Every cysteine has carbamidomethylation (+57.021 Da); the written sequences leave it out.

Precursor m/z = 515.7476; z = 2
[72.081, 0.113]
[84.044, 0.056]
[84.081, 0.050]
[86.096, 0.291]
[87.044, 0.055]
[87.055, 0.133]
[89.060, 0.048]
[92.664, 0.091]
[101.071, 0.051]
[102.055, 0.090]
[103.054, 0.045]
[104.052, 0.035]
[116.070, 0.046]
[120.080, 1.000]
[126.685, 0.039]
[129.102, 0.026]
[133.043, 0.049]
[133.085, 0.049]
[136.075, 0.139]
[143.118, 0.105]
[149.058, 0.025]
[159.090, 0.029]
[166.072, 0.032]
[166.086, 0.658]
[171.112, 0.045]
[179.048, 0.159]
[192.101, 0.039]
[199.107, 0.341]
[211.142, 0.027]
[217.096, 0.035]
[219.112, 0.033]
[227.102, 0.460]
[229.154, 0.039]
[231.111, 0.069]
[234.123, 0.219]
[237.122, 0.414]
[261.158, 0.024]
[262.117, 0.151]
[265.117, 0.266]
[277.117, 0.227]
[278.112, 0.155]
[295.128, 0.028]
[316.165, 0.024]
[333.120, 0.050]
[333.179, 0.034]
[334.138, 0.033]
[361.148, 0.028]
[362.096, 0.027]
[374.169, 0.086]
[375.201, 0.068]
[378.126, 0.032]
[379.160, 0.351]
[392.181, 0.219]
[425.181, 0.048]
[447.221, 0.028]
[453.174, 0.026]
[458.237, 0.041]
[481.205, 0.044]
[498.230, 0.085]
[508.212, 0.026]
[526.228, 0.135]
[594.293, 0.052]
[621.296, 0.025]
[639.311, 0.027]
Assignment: TYNFLPEF
Certainty: 99%
Modified residues: none; Formula: C51H67N9O14; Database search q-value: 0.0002; Cleavage: one end was not made by the enzyme
Ions assigned:
166.09	y1
295.13	y2
392.18	y3
265.12	b2
379.16	b3
526.23	b4
639.31	b5
277.12	y2-H2O
374.17	y3-H2O
361.15	b3-H2O
508.21	b4-H2O
621.30	b5-H2O
237.12	a2
498.23	a4
199.11	internal-PE-CO
211.14	internal-LP
227.10	internal-PE
234.12	internal-NF-CO
261.16	internal-FL
262.12	internal-NF
278.11	internal-YN
375.20	internal-NFL
425.18	internal-YNF
84.04	imm E-H2O
86.10	imm L/I
87.06	imm N
102.06	imm E
120.08	imm F
136.08	imm Y

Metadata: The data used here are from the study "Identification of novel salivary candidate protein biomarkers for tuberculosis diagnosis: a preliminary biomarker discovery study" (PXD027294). The sample material stems from Homo sapiens. Digestion protease: trypsin. Fragmentation by HCD; spectra measured on Q Exactive.